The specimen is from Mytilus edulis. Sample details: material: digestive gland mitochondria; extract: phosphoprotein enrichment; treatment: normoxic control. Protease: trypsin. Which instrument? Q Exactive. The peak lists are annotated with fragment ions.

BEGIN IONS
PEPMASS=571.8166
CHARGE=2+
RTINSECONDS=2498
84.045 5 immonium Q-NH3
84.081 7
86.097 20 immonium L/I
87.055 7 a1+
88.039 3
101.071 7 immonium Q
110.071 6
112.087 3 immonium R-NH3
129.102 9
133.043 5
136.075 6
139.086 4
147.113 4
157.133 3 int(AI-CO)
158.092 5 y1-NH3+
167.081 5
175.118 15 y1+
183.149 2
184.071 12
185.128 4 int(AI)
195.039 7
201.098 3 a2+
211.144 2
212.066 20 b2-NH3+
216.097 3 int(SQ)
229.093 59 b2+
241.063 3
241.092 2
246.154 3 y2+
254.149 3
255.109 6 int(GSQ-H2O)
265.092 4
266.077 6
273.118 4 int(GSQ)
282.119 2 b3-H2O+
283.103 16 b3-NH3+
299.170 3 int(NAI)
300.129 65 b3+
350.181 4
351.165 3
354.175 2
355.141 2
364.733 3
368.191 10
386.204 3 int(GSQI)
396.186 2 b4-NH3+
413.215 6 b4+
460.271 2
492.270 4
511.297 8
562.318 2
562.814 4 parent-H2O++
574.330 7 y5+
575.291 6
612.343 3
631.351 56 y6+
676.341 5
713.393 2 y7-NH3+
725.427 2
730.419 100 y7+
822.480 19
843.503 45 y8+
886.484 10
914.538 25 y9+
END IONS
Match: NNAIVGSQIAR - 99%
PTMs: none; Calculated mass: 1141.6204 Da; Precursor error: -1.5 ppm; Cleavages seen: 7 of 10; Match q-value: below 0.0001; Observed mass: 1141.619 Da